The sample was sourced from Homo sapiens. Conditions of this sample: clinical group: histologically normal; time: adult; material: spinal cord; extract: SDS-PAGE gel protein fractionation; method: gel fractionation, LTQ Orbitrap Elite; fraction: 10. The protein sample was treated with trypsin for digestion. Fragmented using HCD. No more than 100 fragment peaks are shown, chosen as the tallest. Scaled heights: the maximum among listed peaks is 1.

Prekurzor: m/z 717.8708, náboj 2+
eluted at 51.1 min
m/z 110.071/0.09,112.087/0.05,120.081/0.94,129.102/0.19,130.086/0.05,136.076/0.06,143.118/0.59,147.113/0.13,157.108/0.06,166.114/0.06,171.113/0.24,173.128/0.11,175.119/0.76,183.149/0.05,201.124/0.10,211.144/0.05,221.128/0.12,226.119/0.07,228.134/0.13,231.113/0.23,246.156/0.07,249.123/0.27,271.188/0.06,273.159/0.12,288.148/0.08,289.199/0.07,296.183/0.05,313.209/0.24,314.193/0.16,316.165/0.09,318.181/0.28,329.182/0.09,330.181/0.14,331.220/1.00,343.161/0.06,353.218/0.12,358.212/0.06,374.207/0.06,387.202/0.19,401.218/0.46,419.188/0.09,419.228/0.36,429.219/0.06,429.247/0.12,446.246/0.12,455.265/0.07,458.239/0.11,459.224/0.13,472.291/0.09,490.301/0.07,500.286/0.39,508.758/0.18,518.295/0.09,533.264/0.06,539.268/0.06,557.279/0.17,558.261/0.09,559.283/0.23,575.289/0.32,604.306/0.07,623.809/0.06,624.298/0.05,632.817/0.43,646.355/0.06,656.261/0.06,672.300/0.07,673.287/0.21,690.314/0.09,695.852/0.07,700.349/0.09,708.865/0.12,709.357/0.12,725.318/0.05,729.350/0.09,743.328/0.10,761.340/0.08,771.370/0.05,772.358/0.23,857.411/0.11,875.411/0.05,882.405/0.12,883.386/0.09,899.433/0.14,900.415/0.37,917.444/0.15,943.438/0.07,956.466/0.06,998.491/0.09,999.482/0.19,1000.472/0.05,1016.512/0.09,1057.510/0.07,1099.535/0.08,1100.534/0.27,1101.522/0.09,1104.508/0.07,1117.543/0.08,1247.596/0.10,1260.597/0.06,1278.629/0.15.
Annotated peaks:
- 331.220: y2
- 120.081: Imm-F
- 175.119: y1
- 143.118: a2
- 401.218: b4-H2O
- 632.817: y10^2
- 500.286: b5-H2O
- 900.415: y7-NH3
- 419.228: b4
- 575.289: y4
- 318.181: b3
- 1100.534: y9-NH3
- 249.123: internal-FT
- 171.113: b2
- 313.209: y2-H2O
- 772.358: y6-NH3
- 231.113: internal-FT-H2O
- 559.283: y9^2
- 673.287: y5-NH3
- 999.482: y8-NH3
- 508.758: y8^2
- 557.279: y4-H2O
- 314.193: y2-NH3
- 917.444: y7
- 899.433: y7-H2O
- 459.224: y7^2
- 228.134: internal-VQ
- 221.128: internal-FT-CO
- 708.865: prec-H2O^2
- 709.357: prec-NH3^2
- 446.246: y3
- 173.128: internal-TV-CO
- 201.124: internal-TV
- 1247.596: y10-NH3
- 558.261: y4-NH3
- 329.182: internal-TVQ
- 690.314: y5
- 1016.512: y8
- 998.491: y8-H2O
- 518.295: b5
- 672.300: y5-H2O
- 490.301: a5
- 343.161: internal-QVD
- 429.219: y3-NH3
- 157.108: y1-H2O
- 623.809: y10-H2O^2
- 646.355: b6
- 771.370: y6-H2O
- 624.298: y10-NH3^2
- 112.087: Imm-R-NH3
Matches:
1. GIFTVQVDEN[Deamidated]RR: 0.99
PTMs: deamidation on N10
Share of listed intensity explained: 72%
Backbone bonds with an ion: 10 of 11
Organism: Homo sapiens
Stretches of unproven order: G1-I2